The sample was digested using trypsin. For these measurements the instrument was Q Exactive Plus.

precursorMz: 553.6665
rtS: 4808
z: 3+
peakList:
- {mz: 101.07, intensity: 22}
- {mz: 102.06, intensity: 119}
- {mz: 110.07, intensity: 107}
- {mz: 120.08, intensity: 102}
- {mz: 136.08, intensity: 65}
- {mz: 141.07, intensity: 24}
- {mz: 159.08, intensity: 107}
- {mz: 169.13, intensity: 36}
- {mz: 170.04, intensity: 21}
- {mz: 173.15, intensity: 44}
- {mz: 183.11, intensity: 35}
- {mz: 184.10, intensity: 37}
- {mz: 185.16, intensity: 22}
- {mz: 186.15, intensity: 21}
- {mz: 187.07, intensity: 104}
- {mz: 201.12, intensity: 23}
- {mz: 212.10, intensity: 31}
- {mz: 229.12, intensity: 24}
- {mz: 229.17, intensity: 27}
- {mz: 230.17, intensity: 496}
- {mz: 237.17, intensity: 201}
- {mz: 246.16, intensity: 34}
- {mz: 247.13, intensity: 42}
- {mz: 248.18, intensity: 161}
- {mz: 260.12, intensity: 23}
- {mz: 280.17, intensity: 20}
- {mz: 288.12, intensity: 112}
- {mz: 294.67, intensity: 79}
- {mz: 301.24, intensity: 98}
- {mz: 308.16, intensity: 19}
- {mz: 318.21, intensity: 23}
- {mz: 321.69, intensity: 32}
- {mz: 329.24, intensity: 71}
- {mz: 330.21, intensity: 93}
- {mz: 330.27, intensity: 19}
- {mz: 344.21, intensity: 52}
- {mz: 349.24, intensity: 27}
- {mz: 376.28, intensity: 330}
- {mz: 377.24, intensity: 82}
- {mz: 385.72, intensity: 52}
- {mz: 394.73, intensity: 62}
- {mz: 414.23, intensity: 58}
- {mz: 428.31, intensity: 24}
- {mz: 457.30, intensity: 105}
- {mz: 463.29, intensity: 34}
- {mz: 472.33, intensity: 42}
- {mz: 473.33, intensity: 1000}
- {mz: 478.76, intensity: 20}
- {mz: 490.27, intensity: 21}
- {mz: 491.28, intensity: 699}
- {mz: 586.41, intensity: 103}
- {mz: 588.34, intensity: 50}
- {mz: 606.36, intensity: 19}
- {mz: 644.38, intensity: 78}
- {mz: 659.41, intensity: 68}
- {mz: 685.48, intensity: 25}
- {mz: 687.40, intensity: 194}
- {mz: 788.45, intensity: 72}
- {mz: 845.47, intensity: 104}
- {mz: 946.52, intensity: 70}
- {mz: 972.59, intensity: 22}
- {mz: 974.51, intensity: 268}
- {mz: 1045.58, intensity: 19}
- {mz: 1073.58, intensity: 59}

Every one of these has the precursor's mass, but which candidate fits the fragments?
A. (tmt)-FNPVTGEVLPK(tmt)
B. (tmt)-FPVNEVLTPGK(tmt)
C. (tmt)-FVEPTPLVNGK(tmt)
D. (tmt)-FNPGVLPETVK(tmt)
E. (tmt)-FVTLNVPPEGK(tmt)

Option A, (tmt)-FNPVTGEVLPK(tmt).

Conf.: 0.99
Fragment assignments:
ion	m/z
y1 +K(tmt)	376.28
y2 +P	473.33
y2++	237.17
y3 +L	586.41
y4 +V	685.48
y7 +TGE	972.59
b1 +(tmt)-F	377.24
b2 +N	491.28
b3 +P	588.34
b4 +V	687.40
b5 +T	788.45
b6 +G	845.47
b7 +E	974.51
b8 +V	1073.58
a1	349.24
a2	463.29
a4	659.41
a7	946.52
int. TG-H2O	141.07
int. TG	159.08
int. VT-H2O	183.11
int. GE	187.07
int. VT	201.12
int. NP	212.10
int. EV	229.12
int. TGE	288.12
imm(E)	102.06
imm(F)	120.08
tag ion	230.17